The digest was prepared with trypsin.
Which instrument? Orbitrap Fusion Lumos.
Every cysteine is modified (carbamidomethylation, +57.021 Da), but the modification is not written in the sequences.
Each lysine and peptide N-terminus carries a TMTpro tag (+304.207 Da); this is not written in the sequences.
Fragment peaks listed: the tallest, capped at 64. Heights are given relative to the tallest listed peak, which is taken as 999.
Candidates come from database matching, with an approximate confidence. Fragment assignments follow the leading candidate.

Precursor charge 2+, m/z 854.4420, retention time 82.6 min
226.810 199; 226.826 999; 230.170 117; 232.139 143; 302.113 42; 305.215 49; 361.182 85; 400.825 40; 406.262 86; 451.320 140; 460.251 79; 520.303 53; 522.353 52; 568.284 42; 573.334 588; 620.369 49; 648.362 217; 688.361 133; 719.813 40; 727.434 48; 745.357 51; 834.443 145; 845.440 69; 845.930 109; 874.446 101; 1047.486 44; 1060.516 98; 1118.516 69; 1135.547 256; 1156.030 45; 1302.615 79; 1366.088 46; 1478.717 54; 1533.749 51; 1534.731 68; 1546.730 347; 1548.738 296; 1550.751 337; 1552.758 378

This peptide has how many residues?
It contains 11 residues.

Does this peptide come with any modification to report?
Modifications to report: none.

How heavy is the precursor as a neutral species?
1706.869 Da; that is (m/z − 1.00728) times 2.

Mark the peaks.
y2 at 232.14 | y3 at 361.18 | y4 at 460.25 | y5 at 573.33 | y6 at 688.36 | y7 at 874.45 | y8 at 1060.52 | y10 at 1302.62 | b1 at 406.26 | b2 at 520.30 | b3 at 648.36 | b4 at 834.44 | b6 at 1135.55 | b10 at 1533.75 | b6-NH3 at 1118.52 | a3 at 620.37 | precursor-H2O++ at 845.44 | precursor-NH3++ at 845.93 | internal WD at 302.11 | tag ion at 305.22

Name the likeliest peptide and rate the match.
TNQWWDIVEGR 0.99

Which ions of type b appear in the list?
b1, b2, b3, b4, b6 and b10.

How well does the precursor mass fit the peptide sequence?
The m/z calculates to 854.4423, so the error is -0.4 ppm.

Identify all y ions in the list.
y2, y3, y4, y5, y6, y7, y8 and y10.